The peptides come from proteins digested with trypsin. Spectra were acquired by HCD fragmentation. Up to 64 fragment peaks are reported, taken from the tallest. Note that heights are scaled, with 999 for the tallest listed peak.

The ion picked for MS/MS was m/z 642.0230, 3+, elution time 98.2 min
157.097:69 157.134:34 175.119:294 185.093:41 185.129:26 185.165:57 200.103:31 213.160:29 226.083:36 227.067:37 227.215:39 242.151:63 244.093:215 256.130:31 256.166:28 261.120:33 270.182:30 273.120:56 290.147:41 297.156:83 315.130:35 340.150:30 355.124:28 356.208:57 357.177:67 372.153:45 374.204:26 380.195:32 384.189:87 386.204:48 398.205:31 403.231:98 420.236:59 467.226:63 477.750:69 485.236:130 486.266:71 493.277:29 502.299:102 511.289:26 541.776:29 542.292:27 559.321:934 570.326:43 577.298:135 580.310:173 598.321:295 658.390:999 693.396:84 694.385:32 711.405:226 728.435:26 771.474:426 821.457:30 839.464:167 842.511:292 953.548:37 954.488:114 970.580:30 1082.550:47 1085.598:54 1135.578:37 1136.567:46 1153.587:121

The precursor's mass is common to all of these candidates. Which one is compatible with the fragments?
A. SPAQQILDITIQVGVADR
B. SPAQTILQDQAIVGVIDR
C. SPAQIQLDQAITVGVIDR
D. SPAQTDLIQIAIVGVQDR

SPAQTILQDQAIVGVIDR, labeled B. Matches among the b and y ions: 5 for A, 19 for B, 9 for C and 8 for D.

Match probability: 95%
Peak assignments:
mz,ion
157.097,a_2
157.134,internal-AI-CO
175.119,y_1
185.093,b_2
185.129,internal-AI
185.165,internal-IV-CO
200.103,internal-AQ
213.160,internal-IV
242.151,internal-LQ
244.093,internal-QD
256.130,b_3
256.166,internal-VGV
270.182,internal-IVG
273.120,y_2-NH3
290.147,y_2
297.156,internal-PAQ
315.130,internal-DQA
357.177,internal-LQD
372.153,internal-QDQ
384.189,b_4
386.204,y_3-NH3
398.205,internal-PAQT
403.231,y_3
467.226,b_5-H2O
485.236,b_5
502.299,y_4
511.289,internal-PAQTI
542.292,y_5-NH3
559.321,y_5
570.326,a_6
580.310,b_6-H2O
598.321,b_6
658.390,y_6
693.396,b_7-H2O
694.385,b_7-NH3
711.405,b_7
771.474,y_7
821.457,b_8-H2O
839.464,b_8
842.511,y_8
953.548,y_9-NH3
954.488,b_9
1082.550,b_10
1085.598,y_10
1135.578,b_11-H2O
1136.567,b_11-NH3
1153.587,b_11